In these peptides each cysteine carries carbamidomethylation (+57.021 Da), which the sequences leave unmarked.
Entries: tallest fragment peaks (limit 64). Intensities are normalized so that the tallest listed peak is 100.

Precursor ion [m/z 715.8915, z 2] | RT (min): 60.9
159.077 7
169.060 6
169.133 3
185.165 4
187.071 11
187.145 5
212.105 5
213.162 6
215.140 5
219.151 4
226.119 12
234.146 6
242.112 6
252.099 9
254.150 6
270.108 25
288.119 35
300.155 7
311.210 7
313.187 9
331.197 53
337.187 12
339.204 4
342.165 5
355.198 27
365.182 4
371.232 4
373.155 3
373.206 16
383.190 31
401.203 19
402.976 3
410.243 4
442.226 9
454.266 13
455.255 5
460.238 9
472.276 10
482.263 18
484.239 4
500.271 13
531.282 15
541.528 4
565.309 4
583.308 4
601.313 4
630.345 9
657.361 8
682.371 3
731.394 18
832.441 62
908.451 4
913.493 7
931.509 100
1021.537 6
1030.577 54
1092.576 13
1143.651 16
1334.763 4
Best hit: EGTLVVTTVAEPSK
Probability correct: 99%
Explained intensity: 76%
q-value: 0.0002
Observed mass: 1429.768 Da
Order taken from the database: E1-G2, S13-K14
Fragment assignments:
  159.08 a2+
  169.06 b2-H2O+
  185.17 int LV-CO
  187.07 b2+
  187.15 int TL-CO
  213.16 int LV
  215.14 int TL
  234.15 y2+
  270.11 b3-H2O+
  288.12 b3+
  300.16 int VAE
  313.19 y3-H2O+
  331.20 y3+
  373.21 a4+
  383.19 b4-H2O+
  401.20 b4+
  442.23 y4-H2O+
  460.24 y4+
  472.28 a5+
  482.26 b5-H2O+
  500.27 b5+
  531.28 y5+
  630.35 y6+
  682.37 b7-H2O+
  731.39 y7+
  832.44 y8+
  913.49 y9-H2O+
  931.51 y9+
  1030.58 y10+
  1143.65 y11+

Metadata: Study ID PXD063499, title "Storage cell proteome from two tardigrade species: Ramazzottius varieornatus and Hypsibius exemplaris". Species listed for the study: Ramazzottius varieornatus and Hypsibius exemplaris. Recorded for this sample: material: storage cells; treatment: starved 48 h. Proteolytic enzyme: trypsin. These are HCD spectra acquired on Orbitrap Exploris 480.